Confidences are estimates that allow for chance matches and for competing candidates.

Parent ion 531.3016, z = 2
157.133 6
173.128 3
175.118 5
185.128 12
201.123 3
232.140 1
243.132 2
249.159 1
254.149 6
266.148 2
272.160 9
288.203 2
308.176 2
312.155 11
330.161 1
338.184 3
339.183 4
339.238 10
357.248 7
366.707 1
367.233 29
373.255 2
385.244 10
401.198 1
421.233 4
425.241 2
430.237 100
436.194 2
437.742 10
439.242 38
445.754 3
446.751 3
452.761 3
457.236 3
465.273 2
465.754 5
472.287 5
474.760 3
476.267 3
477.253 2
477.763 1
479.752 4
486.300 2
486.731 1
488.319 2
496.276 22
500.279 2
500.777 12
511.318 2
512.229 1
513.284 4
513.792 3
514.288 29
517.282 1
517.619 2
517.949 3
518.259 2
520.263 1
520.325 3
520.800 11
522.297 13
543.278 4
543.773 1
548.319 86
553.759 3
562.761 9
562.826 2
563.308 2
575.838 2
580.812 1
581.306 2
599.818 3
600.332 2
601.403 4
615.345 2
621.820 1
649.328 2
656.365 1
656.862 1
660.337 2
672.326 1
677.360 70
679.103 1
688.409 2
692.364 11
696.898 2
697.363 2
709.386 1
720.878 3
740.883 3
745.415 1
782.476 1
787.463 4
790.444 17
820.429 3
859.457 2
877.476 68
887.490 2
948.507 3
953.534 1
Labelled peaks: 175.12 [y1 +R], 338.18 [y2 +Y], 548.32 [y4 +PL], 677.36 [y5 +E], 339.18 [y5 2+], 790.44 [y6 +I], 877.48 [y7 +S], 439.24 [y7 2+], 948.51 [y8 +A], 474.76 [y8 2+], 185.13 [b2 +LA], 272.16 [b3 +S], 385.24 [b4 +I], 514.29 [b5 +E], 887.49 [b8 +PLY], 266.15 [y4-NH3 2+], 660.34 [y5-NH3], 430.24 [y7-H2O 2+], 465.75 [y8-H2O 2+], 254.15 [b3-H2O], 367.23 [b4-H2O], 496.28 [b5-H2O], 157.13 [a2], 357.25 [a4], 522.30 [precursor-H2O 2+], 173.13 [int. SI-CO], 201.12 [int. SI], 243.13 [int. IE]
Leading candidate: LASIEPLYR
Conf.: 99%
Chemical formula: C49H80N12O14; Calculated monoisotopic mass: 1060.5917 Da; Matched intensity: 72%; Bond coverage: 7 of 8; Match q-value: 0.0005; Precursor neutral mass: 1060.589 Da

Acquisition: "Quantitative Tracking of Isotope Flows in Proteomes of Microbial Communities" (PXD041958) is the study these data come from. Sample details: organism: acid mine drainage microbial community; material: biofilm; time: time point 0; setting: laboratory bioreactor, 40 °C, aerobic. Proteolysis was carried out with trypsin. Fragmentation: CID; instrument: LTQ Orbitrap Velos.